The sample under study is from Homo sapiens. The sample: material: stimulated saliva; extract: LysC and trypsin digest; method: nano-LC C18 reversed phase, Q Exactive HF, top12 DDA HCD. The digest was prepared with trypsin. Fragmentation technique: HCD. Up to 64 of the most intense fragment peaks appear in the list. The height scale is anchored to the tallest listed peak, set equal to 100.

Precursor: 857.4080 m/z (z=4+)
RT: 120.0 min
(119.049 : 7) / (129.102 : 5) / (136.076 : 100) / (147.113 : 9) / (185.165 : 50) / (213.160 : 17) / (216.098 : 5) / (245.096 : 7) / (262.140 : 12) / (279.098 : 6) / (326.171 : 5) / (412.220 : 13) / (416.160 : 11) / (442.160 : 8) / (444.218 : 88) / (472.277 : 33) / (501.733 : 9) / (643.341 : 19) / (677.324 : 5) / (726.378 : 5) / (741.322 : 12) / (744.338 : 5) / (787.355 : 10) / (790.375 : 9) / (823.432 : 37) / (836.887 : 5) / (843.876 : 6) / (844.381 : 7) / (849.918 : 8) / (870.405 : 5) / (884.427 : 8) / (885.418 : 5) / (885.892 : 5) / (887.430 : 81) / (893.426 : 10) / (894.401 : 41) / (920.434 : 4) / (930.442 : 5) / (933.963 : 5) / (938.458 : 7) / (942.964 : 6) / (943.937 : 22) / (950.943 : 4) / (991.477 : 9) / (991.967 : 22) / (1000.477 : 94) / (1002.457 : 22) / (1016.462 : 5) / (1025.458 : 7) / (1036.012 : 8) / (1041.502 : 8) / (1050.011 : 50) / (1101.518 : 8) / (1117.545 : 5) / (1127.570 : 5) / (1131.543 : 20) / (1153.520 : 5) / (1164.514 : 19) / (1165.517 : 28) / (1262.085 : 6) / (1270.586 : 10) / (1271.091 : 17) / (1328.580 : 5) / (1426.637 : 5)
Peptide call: VITNFNSAHDTDRNLSVDVYYDPM[+15.9949]GNPLDK - 0.99
Molecular formula: C148H224N40O52S | Error: +5.7 ppm | Explained intensity: 82% | Observed mass: 3425.603 Da
Marked peaks: 129.102 y1-H2O, 136.076 imm Y, 147.113 y1, 185.165 a2, 213.160 b2, 216.098 internal TN, 245.096 internal PM[+15.9949], 262.140 y2, 279.098 internal YD, 326.171 internal PLD, 412.220 y8-CH4SO^2, 416.160 internal PM[+15.9949]GN, 442.160 internal YYD, 444.218 y8^2, 472.277 y4, 501.733 y9^2, 643.341 y6, 726.378 y7-CH4SO, 790.375 y7, 823.432 y8-CH4SO, 849.918 b15^2, 870.405 y8-NH3, 884.427 b16-H2O^2, 887.430 y8, 893.426 b16^2, 933.963 b17-H2O^2, 938.458 y9-CH4SO, 942.964 b17^2, 991.477 b18-H2O^2, 991.967 b18-NH3^2, 1000.477 b18^2, 1002.457 y9, 1041.502 b19-NH3^2, 1050.011 b19^2, 1101.518 y10-CH4SO, 1131.543 b20^2, 1165.517 y10, 1262.085 b22-NH3^2, 1270.586 b22^2, 1271.091 b22^2+i, 1328.580 y11, 1426.637 y25^2